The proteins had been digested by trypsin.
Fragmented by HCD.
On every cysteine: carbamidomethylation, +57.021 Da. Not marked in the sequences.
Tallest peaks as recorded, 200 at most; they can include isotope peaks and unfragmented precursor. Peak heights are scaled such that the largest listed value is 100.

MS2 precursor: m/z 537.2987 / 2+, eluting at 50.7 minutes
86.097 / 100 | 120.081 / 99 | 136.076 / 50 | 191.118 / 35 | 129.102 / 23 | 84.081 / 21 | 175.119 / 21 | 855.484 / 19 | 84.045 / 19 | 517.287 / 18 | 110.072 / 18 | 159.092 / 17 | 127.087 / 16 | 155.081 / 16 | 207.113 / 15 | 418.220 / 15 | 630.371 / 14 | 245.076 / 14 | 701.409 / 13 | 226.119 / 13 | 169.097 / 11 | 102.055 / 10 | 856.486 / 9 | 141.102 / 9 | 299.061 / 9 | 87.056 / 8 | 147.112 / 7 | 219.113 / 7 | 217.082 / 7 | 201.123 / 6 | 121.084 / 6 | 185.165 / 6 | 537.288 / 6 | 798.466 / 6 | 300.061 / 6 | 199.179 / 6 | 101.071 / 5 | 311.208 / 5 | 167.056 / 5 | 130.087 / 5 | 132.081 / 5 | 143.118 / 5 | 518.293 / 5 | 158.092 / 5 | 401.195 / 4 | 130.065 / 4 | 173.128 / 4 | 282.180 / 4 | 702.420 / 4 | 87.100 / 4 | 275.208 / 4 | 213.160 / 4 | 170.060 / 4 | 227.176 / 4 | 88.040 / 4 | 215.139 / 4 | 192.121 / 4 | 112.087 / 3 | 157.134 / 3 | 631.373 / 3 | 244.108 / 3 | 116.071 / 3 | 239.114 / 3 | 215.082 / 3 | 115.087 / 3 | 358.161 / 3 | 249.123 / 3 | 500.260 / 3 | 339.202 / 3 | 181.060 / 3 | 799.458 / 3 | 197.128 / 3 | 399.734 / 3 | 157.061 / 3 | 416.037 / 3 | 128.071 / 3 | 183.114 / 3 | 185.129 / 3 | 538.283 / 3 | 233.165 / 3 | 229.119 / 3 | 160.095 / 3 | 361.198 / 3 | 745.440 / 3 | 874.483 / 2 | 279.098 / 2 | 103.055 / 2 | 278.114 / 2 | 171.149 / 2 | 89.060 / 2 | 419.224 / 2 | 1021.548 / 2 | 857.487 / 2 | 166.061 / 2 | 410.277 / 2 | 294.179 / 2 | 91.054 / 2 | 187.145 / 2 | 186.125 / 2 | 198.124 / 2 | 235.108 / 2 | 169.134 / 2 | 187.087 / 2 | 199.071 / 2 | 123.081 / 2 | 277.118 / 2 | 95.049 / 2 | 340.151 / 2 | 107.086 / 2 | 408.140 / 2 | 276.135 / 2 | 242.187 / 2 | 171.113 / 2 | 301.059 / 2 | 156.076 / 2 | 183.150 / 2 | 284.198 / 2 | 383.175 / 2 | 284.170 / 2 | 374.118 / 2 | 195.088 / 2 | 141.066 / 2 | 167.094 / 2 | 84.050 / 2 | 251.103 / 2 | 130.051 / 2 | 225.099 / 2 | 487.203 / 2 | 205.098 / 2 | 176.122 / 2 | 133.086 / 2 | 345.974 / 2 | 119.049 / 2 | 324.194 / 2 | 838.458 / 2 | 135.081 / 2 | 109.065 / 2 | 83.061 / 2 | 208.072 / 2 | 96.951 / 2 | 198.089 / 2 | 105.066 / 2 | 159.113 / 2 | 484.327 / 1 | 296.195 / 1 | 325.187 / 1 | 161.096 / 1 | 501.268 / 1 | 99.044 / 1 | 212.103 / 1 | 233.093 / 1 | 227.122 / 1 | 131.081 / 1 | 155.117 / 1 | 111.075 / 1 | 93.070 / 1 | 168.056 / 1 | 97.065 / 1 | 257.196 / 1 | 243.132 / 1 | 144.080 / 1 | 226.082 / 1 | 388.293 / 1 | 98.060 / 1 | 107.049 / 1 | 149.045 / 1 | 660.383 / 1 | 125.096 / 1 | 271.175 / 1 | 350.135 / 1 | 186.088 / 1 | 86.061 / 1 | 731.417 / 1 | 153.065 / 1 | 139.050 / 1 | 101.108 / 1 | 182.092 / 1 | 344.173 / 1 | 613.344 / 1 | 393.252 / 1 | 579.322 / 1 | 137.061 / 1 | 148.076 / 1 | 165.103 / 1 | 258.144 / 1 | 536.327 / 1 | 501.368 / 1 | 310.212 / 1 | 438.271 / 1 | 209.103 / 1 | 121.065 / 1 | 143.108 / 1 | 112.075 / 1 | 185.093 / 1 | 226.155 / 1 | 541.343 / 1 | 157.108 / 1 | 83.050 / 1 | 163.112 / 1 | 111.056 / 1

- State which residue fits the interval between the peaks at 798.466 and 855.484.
  Taking the difference yields 57.018, in agreement with glycine (G), residue mass 57.021.

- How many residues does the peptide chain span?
  10 residues.

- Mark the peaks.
  175.119	y1 +R
361.198	y2 +W
418.220	y3 +G
517.287	y4 +V
630.371	y5 +L
701.409	y6 +A
798.466	y7 +P
399.734	y7 2+
855.484	y8 +G
219.113	b2 +AF
276.135	b3 +G
157.108	y1-H2O
158.092	y1-NH3
344.173	y2-NH3
401.195	y3-NH3
500.260	y4-NH3
613.344	y5-NH3
838.458	y8-NH3
191.118	a2
127.087	int(GP-CO)
141.102	int(PA-CO)
155.081	int(GP)
157.134	int(AL-CO)
169.097	int(PA)
185.129	int(AL)
185.165	int(LV-CO)
205.098	int(FG)
213.160	int(LV)
226.119	int(GPA)
244.108	int(GW)
282.180	int(PAL)
284.198	int(ALV)
339.202	int(GPAL)
438.271	int(PALVG)
86.097	imm(L/I)
112.087	imm(R-NH3)
120.081	imm(F)
159.092	imm(W)
87.100	imm(L/I) isotope
121.084	imm(F) isotope
160.095	imm(W) isotope
176.122	y1 isotope
192.121	a2 isotope
227.122	int(GPA) isotope
419.224	y3 isotope
501.268	y4-NH3 isotope
518.293	y4 isotope
631.373	y5 isotope
856.486	y8 isotope
857.487	y8 2nd isotope

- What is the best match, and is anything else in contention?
  * AFGPALVGWR - firm, 99%

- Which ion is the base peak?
  Ion imm(L/I) is the peak at m/z 86.097: the immonium ion of leucine or isoleucine.

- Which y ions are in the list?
  y1, y2, y3, y4, y5, y6, y7 and y8.

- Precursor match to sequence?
  Taking 537.2982 as the calculated m/z, the error equals +1.0 ppm.